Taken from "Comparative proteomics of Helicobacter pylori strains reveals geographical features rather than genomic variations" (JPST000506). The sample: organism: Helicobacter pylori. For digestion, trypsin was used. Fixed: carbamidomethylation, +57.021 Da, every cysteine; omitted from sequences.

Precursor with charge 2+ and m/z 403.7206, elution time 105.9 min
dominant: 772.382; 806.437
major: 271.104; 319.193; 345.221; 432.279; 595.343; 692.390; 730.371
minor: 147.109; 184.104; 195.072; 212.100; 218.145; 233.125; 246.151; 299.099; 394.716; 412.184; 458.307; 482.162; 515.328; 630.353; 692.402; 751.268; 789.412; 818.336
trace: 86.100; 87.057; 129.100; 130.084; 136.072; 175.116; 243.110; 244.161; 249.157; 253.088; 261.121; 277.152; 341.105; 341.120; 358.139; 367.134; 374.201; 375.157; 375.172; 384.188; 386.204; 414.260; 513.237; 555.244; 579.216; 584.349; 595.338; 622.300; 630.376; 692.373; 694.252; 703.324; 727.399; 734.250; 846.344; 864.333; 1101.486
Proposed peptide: NPYITAK 95%
Modified residues: none | Chemical formula: C37H59N9O11 | Matched intensity: 38% | Backbone bonds with an ion: 5 of 6 | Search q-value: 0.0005 | Measured neutral mass: 805.427 Da | Stretches of unproven order: A6-K7
Matched peaks:
* 218.15 = y(2)
* 319.19 = y(3)
* 432.28 = y(4)
* 595.34 = y(5)
* 692.40 = y(6)
* 212.10 = b(2)
* 375.17 = b(3)
* 129.10 = y(1)-H2O
* 130.08 = y(1)-NH3
* 195.07 = b(2)-NH3
* 358.14 = b(3)-NH3
* 87.06 = a(1)
* 184.10 = a(2)
* 394.72 = p-H2O²⁺
* 806.44 = p